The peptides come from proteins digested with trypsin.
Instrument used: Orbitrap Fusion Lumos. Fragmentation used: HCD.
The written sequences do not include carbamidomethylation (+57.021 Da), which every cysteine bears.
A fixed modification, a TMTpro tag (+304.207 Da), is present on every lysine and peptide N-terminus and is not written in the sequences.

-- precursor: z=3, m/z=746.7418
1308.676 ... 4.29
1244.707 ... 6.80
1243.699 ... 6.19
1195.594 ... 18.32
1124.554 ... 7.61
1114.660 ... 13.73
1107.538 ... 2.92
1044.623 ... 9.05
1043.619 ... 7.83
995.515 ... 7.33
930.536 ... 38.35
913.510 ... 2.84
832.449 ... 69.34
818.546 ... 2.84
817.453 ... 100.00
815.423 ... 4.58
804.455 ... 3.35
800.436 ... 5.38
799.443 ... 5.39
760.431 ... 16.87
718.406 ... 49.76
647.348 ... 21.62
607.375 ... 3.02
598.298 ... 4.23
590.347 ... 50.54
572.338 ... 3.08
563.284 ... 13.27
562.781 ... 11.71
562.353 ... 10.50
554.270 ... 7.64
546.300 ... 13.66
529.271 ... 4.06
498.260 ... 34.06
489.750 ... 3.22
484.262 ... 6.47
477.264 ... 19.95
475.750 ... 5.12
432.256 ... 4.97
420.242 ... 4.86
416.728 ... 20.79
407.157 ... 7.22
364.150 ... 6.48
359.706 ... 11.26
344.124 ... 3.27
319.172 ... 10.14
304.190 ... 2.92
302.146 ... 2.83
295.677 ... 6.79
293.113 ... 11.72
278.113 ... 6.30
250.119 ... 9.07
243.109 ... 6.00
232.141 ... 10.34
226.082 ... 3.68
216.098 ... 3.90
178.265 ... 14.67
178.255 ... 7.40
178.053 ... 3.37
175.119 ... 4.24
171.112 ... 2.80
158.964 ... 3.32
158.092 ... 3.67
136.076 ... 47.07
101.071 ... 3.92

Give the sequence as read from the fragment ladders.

Precursor: m/z 746.7418; charge: 3+; neutral mass: 2237.204 Da.

With water plus a proton (19.018) as the starting point, the y ladder from the C-terminus reads:
y1 175.119: +156.101 = R
y2 232.141: +57.022 = G
y3 319.172: +87.031 = S
y4 432.256: +113.084 = L/I
y5 546.300: +114.044 = N
y6 647.348: +101.048 = T
y7 760.431: +113.083 = L/I
y8 817.453: +57.022 = G
y9 930.536: +113.083 = L/I
y10 1043.619: +113.083 = L/I
y11 1114.660: +71.041 = A
y12 1243.699: +129.039 = E
The gap from the last y ion to the whole peptide (MH+) is 994.51, which corresponds to residues not identified by this step

Take a proton (1.007) as the start and read the b series from the N-terminus:
b1 420.242: +419.235 = D with the terminal +304.21
b2 477.264: +57.022 = G
b3 590.347: +113.083 = L/I
b4 718.406: +128.059 = Q
b5 832.449: +114.043 = N
b6 995.515: +163.066 = Y
b7 1124.554: +129.039 = E
b8 1195.594: +71.040 = A
b9 1308.676: +113.082 = L/I

The matching peptide is DGLQNYEALLGLTNLSGR; 2237.198 Da is its calculated mass. The masses do not tell L from I, so that choice is not read from the ladders.

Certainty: confident
Ions assigned:
mz,ion
175.119,y1 +R
232.141,y2 +G
319.172,y3 +S
432.256,y4 +L
546.300,y5 +N
647.348,y6 +T
760.431,y7 +L
817.453,y8 +G
930.536,y9 +L
1043.619,y10 +L
1114.660,y11 +A
1243.699,y12 +E
420.242,b1 +D
477.264,b2 +G
590.347,b3 +L
718.406,b4 +Q
832.449,b5 +N
995.515,b6 +Y
1124.554,b7 +E
1195.594,b8 +A
1308.676,b9 +L
158.092,y1-NH3
302.146,y3-NH3
529.271,y5-NH3
799.443,y8-H2O
913.510,y9-NH3
572.338,b3-H2O
815.423,b5-NH3
1107.538,b7-NH3
562.353,a3
804.455,a5
171.112,int. GL
216.098,int. TN
243.109,int. QN
250.119,int. NY-CO
278.113,int. NY
293.113,int. YE
364.150,int. YEA
407.157,int. NYE
101.071,immonium Q
136.076,immonium Y
1044.623,y10 M+1
1244.707,y12 M+1